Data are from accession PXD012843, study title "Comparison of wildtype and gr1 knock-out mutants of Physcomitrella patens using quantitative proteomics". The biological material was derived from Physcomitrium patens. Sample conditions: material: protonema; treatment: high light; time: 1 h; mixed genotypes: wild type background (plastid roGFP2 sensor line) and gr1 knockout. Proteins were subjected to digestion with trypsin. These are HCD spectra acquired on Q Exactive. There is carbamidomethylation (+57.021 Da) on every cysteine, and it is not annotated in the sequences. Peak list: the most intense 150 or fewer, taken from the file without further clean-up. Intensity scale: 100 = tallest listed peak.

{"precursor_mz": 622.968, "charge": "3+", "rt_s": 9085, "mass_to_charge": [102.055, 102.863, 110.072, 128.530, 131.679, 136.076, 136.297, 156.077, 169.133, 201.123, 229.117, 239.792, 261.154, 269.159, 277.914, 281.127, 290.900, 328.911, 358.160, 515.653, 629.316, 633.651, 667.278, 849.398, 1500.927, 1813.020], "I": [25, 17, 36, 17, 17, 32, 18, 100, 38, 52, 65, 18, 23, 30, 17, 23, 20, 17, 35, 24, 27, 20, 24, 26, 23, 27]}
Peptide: IDWDHLSLEETSATLH (90%)
PTMs: none | Formula: C82H123N21O29 | Calculated monoisotopic mass: 1865.8796 Da | Explained intensity: 50% | Bonds covered: 5 of 15 | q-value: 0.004 | Precursor neutral mass: 1865.882 Da | Termini: one end was not made by the enzyme | Residues the ladder does not order: I1-D2, W3-H5, L6-E10, T11-T14
Labelled peaks:
156.077 y1
269.159 y2
629.316 y6
229.117 b2
667.278 b5
849.398 b7-H2O
201.123 a2
102.055 immonium E
110.072 immonium H